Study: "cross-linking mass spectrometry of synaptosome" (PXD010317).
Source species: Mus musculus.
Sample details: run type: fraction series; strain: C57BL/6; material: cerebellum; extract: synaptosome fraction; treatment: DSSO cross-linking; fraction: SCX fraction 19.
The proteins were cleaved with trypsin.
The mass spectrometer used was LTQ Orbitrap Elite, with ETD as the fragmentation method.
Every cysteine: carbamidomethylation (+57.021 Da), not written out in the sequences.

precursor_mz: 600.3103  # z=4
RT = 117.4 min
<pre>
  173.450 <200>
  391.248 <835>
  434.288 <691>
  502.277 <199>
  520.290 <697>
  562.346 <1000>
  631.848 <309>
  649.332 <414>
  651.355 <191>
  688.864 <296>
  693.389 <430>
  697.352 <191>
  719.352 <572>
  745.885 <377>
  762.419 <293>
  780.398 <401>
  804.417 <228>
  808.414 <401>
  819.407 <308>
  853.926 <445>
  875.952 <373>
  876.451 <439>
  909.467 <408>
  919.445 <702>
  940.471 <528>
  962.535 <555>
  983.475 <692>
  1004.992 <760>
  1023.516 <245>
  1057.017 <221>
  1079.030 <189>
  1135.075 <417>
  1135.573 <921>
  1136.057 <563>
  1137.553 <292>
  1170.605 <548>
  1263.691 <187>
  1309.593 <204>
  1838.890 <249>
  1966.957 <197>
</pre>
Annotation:
| m/z | ion |
|---|---|
| 391.248 | z3 |
| 520.290 | z4 |
| 649.332 | z5 |
| 762.419 | z6 |
| 962.535 | z8 |
| 631.848 | z11++ |
| 688.864 | z12++ |
| 745.885 | z13++ |
| 853.926 | z15++ |
| 919.445 | z16++ |
| 983.475 | z17++ |
| 434.288 | c3 |
| 562.346 | c4 |
| 693.389 | c5 |
| 808.414 | c6 |
| 909.467 | c7 |
| 1023.516 | c8 |
| 1137.553 | c9 |
| 1309.593 | c11 |
| 719.352 | c12++ |
| 819.407 | c14++ |
| 875.952 | c15++ |
| 940.471 | c16++ |
| 1004.992 | c17++ |
| 1135.075 | c19++ |
| 1263.691 | z11+H |
| 1838.890 | z16+H |
| 1966.957 | z17+H |
| 876.451 | c15++ isotope |
| 1135.573 | c19++ isotope |
Matches:
1) IFRQMDTNNDGKLSLEEFIK [0.99]
Modified residues: none
Theoretical neutral mass: 2397.1998 Da
Cleavages seen: 14 of 19
Protein match: Hippocalcin-like protein 1 (Hpcal1, P62748)
Observed mass: 2397.212 Da